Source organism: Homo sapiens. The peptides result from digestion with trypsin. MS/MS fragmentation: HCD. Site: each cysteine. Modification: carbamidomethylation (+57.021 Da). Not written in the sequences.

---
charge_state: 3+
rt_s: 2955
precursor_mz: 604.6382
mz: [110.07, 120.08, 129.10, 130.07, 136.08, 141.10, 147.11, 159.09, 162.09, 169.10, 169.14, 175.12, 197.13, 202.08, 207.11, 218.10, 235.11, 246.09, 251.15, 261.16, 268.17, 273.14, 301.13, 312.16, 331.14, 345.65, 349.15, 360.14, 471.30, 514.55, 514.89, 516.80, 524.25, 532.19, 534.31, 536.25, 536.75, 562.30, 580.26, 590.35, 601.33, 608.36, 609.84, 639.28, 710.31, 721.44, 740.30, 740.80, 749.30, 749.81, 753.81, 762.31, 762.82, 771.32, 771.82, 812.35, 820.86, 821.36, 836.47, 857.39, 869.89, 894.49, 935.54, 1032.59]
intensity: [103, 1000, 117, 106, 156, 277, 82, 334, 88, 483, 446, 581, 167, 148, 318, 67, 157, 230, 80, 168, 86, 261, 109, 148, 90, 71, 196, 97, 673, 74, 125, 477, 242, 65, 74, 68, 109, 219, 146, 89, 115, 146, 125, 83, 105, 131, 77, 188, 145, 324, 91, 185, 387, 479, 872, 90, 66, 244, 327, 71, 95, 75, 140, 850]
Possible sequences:
  FSNMNWPVDIHPLNK (very high)
Mods: none; Formula: C83H122N22O22S; Source protein: Carbohydrate sulfotransferase 9 (CHST9, Q7L1S5); Protein positions: 146-160; Species: Homo sapiens; Precursor neutral mass: 1810.893 Da
Matched peaks: 120.08 -> immonium F | 1032.59 -> y9 | 471.30 -> y4 | 516.80 -> y9^2 | 169.14 -> int(PV-28) | 159.09 -> immonium W | 836.47 -> y7 | 207.11 -> a2 | 273.14 -> int(NW-28) | 246.09 -> int(NM) | 562.30 -> int(PVDIH) | 349.15 -> b3 | 762.31 -> b6-18 | 261.16 -> y2 | 197.13 -> int(PV) | 235.11 -> b2 | 202.08 -> int(SN) | 312.16 -> int(PVD) | 608.36 -> y5 | 935.54 -> y8 | 721.44 -> y6 | 609.84 -> y10^2 | 129.10 -> y1-18 | 601.33 -> y10-17^2 | 301.13 -> int(NW) | 110.07 -> immonium H | 360.14 -> int(NMN) | 331.14 -> b3-18 | 147.11 -> y1 | 251.15 -> int(IH) | 218.10 -> int(NM-28)